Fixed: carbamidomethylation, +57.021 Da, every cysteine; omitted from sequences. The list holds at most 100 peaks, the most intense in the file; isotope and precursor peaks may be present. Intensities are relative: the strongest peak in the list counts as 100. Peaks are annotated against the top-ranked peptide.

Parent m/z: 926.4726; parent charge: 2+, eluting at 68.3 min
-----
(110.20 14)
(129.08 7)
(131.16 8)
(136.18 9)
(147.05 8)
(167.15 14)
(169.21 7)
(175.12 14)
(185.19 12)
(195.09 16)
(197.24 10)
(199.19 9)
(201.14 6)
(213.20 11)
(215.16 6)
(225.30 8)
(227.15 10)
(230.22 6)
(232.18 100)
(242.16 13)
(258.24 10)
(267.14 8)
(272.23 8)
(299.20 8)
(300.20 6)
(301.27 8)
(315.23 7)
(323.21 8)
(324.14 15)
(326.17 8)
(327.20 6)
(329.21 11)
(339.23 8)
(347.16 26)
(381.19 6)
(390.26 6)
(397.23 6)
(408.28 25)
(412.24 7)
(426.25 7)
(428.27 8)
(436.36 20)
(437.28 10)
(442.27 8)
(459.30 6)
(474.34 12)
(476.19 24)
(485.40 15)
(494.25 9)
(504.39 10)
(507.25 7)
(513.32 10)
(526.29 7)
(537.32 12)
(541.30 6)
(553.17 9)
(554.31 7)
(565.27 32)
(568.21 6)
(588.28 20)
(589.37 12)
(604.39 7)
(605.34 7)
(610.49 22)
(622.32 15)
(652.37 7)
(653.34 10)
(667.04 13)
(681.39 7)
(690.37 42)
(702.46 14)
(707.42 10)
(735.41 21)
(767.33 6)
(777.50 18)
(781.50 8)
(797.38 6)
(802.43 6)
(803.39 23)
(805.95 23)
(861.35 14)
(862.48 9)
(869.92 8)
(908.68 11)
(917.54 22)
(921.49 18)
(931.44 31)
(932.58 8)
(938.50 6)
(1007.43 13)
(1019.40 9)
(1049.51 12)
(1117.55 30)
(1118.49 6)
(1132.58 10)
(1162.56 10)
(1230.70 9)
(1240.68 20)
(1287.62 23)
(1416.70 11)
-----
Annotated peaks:
y1 175.12
y2 232.18
y3 347.16
y4 476.19
y6 690.37
y7 803.39
y8 931.44
y9 1117.55
y10 1230.70
y11 1287.62
y12 1416.70
y13(2+) 777.50
y14(2+) 805.95
y15(2+) 869.92
b2 242.16
b3 299.20
b4 436.36
b5 565.27
b6 622.32
b7 735.41
b8 921.49
b9 1049.51
b10 1162.56
y2-17 215.16
y3-18 329.21
b6-18 604.39
a4 408.28
a5 537.32
a7 707.42
p-18(2+) 917.54
H immonium 110.20
y8+i 932.58
y9+i 1118.49
Peptide matches: {"LQGHEGLWQITIEN[Deamidated]GR": 0.50, "LQGHEGLWQLTIEN[Deamidated]GR": 0.50}
Leucine and isoleucine cannot be told apart here.

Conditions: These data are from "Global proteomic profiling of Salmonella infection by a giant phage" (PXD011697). Digestion was done with trypsin. What were the spectra measured on? Orbitrap Fusion Lumos. The fragment scans are low resolution (about ±0.5 m/z).